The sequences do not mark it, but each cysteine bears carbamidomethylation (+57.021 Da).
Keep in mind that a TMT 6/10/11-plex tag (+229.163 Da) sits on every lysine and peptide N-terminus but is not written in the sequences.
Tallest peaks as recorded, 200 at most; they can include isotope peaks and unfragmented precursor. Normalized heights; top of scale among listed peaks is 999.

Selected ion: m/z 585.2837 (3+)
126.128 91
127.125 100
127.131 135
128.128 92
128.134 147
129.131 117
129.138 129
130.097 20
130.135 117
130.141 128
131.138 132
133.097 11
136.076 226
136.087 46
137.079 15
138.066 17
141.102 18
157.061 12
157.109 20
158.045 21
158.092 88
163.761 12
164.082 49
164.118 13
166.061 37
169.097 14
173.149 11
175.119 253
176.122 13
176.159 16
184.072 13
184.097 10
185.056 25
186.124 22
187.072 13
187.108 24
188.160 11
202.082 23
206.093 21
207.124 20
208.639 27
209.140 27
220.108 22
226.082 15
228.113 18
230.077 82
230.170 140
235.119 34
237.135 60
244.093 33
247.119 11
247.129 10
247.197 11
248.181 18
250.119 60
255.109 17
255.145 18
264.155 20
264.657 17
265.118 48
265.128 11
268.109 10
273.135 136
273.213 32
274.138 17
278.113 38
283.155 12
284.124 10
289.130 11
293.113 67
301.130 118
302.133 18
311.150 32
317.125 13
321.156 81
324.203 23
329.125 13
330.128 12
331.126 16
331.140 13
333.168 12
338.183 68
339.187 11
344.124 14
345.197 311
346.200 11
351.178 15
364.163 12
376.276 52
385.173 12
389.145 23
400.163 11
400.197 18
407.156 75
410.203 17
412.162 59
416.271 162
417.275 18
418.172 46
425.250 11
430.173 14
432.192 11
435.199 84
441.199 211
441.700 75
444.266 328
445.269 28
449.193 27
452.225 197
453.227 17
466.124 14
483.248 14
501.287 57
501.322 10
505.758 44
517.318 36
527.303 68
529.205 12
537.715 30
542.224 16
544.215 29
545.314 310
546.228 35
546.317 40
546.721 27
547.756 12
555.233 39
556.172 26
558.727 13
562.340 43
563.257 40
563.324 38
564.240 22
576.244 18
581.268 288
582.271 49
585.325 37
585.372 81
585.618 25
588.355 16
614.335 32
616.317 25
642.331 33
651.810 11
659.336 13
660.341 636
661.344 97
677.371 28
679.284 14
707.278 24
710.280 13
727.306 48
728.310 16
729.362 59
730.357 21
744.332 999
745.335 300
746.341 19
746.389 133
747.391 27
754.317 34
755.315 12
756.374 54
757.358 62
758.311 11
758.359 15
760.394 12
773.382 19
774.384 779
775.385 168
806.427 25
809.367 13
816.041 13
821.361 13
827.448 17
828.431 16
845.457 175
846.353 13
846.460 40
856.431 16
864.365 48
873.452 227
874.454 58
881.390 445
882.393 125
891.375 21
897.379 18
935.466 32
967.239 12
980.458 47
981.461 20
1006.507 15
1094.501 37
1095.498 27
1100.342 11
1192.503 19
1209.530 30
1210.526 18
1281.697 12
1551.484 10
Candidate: DVTN[Deamidated]NVHYENYR
Posterior probability: 0.99
Calculated mass: 1752.8270 Da; Matched intensity: 82%; Backbone bonds with an ion: 11 of 11; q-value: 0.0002; Observed mass: 1752.829 Da; Residues the ladder does not order: none
Peak labels: 126.13 -> reporter, 127.13 -> reporter, 127.13 -> reporter, 128.13 -> reporter, 128.13 -> reporter, 129.13 -> reporter, 129.14 -> reporter, 130.14 -> reporter, 130.14 -> reporter, 131.14 -> reporter, 136.08 -> imm(Y), 137.08 -> imm(Y) 13C, 157.11 -> y1-H2O, 158.09 -> y1-NH3, 175.12 -> y1, 176.12 -> y1 13C, 202.08 -> internal N[Deamidated]N-CO, 209.14 -> internal VH-CO, 226.08 -> internal EN-H2O, 230.08 -> internal N[Deamidated]N, 230.17 -> intact tag, 237.14 -> internal VH, 244.09 -> internal EN, 250.12 -> internal NY-CO, 265.12 -> internal YE-CO, 273.14 -> internal HY-CO, 274.14 -> internal HY-CO 13C, 278.11 -> internal NY, 293.11 -> internal YE, 301.13 -> internal HY, 302.13 -> internal HY 13C, 321.16 -> y2-NH3, 331.13 -> internal TN[Deamidated]N, 338.18 -> y2, 339.19 -> y2 13C, 345.20 -> b1, 346.20 -> b1 13C, 351.18 -> internal NVH, 389.15 -> internal YEN-H2O, 400.20 -> internal VHY, 407.16 -> internal YEN, 412.16 -> internal HYE-H2O, 416.27 -> a2, 417.28 -> a2 13C, 430.17 -> internal HYE, 432.19 -> y6-H2O²⁺, 435.20 -> y3-NH3, 441.20 -> y6²⁺, 441.70 -> y6²⁺ 13C, 444.27 -> b2, 445.27 -> b2 13C, 452.23 -> y3, 453.23 -> y3 13C, 505.76 -> b7²⁺, 517.32 -> a3, 527.30 -> b3-H2O, 544.22 -> internal HYEN, 545.31 -> b3, 546.32 -> b3 13C, 547.76 -> y8²⁺, 563.26 -> y4-H2O, 564.24 -> y4-NH3, 581.27 -> y4, 582.27 -> y4 13C, 642.33 -> b4-H2O, 651.81 -> b9²⁺, 660.34 -> b4, 661.34 -> b4 13C, 727.31 -> y5-NH3, 728.31 -> y5-NH3 13C, 744.33 -> y5, 745.34 -> y5 13C, 746.34 -> y5 13C2, 746.39 -> a5, 747.39 -> a5 13C, 756.37 -> b5-H2O, 757.36 -> b5-NH3, 758.36 -> b5-NH3 13C, 774.38 -> b5, 775.39 -> b5 13C, 845.46 -> a6, 846.46 -> a6 13C, 856.43 -> b6-NH3, 864.37 -> y6-NH3, 873.45 -> b6, 874.45 -> b6 13C, 881.39 -> y6, 882.39 -> y6 13C, 980.46 -> y7, 981.46 -> y7 13C, 1094.50 -> y8, 1095.50 -> y8 13C, 1192.50 -> y9-NH3, 1209.53 -> y9, 1210.53 -> y9 13C

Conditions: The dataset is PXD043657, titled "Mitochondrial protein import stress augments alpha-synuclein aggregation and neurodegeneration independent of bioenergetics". organism=Mus musculus. Conditions of this sample: material: spinal cord, Triton X-100 insoluble fraction; extract: 0.5% Triton X-100 insoluble fraction. Proteolysis was carried out with trypsin. Instrument of acquisition: Orbitrap Fusion Lumos.